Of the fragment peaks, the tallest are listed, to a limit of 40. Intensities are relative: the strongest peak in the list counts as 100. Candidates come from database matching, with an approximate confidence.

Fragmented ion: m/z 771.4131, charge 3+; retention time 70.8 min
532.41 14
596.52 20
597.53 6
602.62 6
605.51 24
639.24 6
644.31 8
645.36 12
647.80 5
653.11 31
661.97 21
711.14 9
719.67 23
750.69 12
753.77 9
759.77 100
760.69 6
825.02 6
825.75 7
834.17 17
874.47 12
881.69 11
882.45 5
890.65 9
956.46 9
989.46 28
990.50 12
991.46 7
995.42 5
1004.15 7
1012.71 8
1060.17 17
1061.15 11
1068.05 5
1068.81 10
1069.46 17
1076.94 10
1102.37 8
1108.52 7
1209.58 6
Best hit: RNENTFLDLTVQQIEHLNK (75%)
Measured neutral mass: 2311.217 Da
Peak assignments: y6 = 753.77 | y7 = 881.69 | y10(2+) = 605.51 | y11(2+) = 661.97 | y10-18(2+) = 596.52 | y17-18(2+) = 1012.71 | y12(2+) or y18(3+) = 719.67

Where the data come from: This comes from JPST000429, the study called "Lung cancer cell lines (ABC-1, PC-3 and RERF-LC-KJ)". The sample originates from Homo sapiens. Sample details: strain: RERF-LC-KJ; material: cells; health: lung adenocarcinoma. Digest: trypsin. These are CID spectra acquired on LTQ Orbitrap. Fragment tolerance: 0.5 m/z.